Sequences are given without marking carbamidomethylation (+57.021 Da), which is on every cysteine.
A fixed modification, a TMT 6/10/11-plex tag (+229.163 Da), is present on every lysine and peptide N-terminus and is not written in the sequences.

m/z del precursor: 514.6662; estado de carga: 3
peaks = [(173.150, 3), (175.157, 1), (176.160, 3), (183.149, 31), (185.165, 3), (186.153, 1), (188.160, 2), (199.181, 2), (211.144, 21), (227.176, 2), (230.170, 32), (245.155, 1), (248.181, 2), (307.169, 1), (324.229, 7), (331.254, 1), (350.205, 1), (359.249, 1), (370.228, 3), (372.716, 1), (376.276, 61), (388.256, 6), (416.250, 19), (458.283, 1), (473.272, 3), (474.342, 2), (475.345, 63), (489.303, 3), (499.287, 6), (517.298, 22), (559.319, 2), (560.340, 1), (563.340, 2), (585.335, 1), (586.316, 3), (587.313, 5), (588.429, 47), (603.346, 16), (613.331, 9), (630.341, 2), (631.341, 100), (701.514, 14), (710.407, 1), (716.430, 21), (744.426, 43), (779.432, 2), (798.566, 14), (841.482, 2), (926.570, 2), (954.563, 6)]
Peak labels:
376.276	y1+ +K
475.345	y2+ +V
588.429	y3+ +L
701.514	y4+ +L
798.566	y5+ +P
416.250	b1+ +W
517.298	b2+ +T
631.341	b3+ +N
744.426	b4+ +I
841.482	b5+ +P
954.563	b6+ +L
359.249	y1-NH3+
499.287	b2-H2O+
613.331	b3-H2O+
388.256	a1+
489.303	a2+
603.346	a3+
716.430	a4+
926.570	a6+
183.149	int. IP-CO
199.181	int. LL-CO
211.144	int. IP
227.176	int. LL
324.229	int. IPL
230.170	intact tag
First choice: WTNIPLLVK
Confidence in the match: very strong
Error: +1.4 ppm
Cleavages seen: 8 of 8
Residues whose order the peaks leave open: none

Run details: Sample: Homo sapiens. Sample conditions: material: lung tissue; clinical group: never-smoker lung adenocarcinoma without EGFR or ALK alteration; extract: tryptic peptides, high-pH reversed-phase fraction, global proteome; fraction: 8. Protease for the digest: trypsin. Acquisition: HCD on Q Exactive.